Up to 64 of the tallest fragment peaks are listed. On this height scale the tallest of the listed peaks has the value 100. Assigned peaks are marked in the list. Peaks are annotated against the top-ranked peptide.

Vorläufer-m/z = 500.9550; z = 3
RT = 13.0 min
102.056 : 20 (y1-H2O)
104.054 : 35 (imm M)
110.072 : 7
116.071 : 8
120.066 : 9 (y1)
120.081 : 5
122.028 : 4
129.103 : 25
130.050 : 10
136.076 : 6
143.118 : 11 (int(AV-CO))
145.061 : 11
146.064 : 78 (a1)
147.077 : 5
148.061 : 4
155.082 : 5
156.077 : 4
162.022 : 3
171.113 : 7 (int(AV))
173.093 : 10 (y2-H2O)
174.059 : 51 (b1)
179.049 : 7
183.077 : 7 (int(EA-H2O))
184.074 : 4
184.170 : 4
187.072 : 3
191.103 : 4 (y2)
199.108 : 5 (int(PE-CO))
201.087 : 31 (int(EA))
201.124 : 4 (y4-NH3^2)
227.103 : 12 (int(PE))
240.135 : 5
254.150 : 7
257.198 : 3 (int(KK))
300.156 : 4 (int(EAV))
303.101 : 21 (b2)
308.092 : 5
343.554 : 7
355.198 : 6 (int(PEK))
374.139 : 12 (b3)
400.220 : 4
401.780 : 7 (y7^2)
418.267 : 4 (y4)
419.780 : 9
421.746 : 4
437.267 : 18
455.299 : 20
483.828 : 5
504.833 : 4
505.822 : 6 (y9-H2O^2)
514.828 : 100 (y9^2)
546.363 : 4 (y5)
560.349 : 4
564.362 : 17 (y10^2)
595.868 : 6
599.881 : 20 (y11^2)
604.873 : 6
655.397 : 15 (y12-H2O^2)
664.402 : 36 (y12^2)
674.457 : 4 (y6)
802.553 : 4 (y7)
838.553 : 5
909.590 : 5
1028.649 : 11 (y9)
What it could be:
1. [Acetyl]-MEAVPEKKKKVAT: high, 99%
Chemical formula: C66H117N17O20S
Intensity explained: 71%
From protein: Large ribosomal subunit protein uL30 (Rpl7, P14148)
Species: Mus musculus
Residues the ladder does not order: P5-E6, K10-V11

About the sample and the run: Sample: Mus musculus. Conditions of this sample: material: liver; strain: C57BL/KS; genotype: Lepr db/+; health: lean control; time: age 15 weeks. The experiment did not involve protease digestion of the sample. Peptide fragmentation: HCD.